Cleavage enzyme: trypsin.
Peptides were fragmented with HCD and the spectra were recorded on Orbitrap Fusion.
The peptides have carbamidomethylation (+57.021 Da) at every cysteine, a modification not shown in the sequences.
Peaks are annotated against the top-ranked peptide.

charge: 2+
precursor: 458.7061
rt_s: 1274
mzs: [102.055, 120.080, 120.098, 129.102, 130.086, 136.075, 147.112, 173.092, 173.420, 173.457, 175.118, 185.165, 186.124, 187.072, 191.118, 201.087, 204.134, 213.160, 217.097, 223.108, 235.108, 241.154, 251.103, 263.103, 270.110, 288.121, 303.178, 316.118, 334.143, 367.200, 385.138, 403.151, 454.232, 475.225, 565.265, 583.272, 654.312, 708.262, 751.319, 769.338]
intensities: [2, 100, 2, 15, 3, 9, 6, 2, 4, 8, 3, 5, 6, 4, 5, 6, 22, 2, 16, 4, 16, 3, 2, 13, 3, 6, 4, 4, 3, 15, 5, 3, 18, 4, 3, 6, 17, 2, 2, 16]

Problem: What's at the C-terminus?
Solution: Lysine, symbol K.

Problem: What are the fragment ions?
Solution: 147.11 [y1] | 204.13 [y2] | 367.20 [y3] | 454.23 [y4] | 583.27 [y5] | 654.31 [y6] | 769.34 [y7] | 263.10 [b2] | 334.14 [b3] | 129.10 [y1-H2O] | 130.09 [y1-NH3] | 186.12 [y2-H2O] | 565.27 [y5-H2O] | 751.32 [y7-H2O] | 235.11 [a2] | 173.09 [internal AE-CO] | 187.07 [internal DA] | 201.09 [internal AE] | 223.11 [internal SY-CO] | 251.10 [internal SY] | 270.11 [internal AES-H2O] | 288.12 [internal AES] | 102.06 [Imm-E] | 120.08 [Imm-F] | 136.08 [Imm-Y]

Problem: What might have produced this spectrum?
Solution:
1) FDAESYGK 99%

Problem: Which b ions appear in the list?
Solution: b2 and b3.

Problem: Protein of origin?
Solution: ABC transporter, solute-binding protein (potD, D5RAM6), residues 206 to 213.